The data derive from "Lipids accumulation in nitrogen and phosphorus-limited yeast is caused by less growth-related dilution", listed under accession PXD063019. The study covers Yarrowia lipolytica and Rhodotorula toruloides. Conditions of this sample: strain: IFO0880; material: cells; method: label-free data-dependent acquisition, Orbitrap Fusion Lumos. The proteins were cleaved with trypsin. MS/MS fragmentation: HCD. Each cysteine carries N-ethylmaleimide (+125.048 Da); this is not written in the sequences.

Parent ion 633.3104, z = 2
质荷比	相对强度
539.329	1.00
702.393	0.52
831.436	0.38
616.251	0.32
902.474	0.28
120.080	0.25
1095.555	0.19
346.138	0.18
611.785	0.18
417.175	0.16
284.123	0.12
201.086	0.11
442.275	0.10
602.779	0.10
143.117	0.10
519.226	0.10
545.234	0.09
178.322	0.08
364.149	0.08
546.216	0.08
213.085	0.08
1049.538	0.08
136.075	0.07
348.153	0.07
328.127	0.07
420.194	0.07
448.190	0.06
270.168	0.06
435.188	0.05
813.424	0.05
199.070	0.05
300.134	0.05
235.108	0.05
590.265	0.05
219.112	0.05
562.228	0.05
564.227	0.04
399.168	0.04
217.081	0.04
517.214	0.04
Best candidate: ESFAEYPPLGR [99%]
Mods: none | Precursor mass error: -2.0 ppm | Matched intensity: 68% | Backbone bonds with an ion: 6 of 10 | Specificity: one end was not made by the enzyme
Assignments: y5 = 539.329 | y6 = 702.393 | y7 = 831.436 | y8 = 902.474 | immonium F = 120.080 | b3-H2O = 346.138 | b4-H2O = 417.175 | int(AE) = 201.086 | y4 = 442.275 | b3 = 364.149 | b5-H2O = 546.216 | y9 = 1049.538 | immonium Y = 136.075 | int(FAE) = 348.153 | y5²⁺ = 270.168 | b4 = 435.188 | y7-H2O = 813.424 | b2-H2O = 199.070 | int(SF) = 235.108 | int(FA) = 219.112 | b5 = 564.227 | b2 = 217.081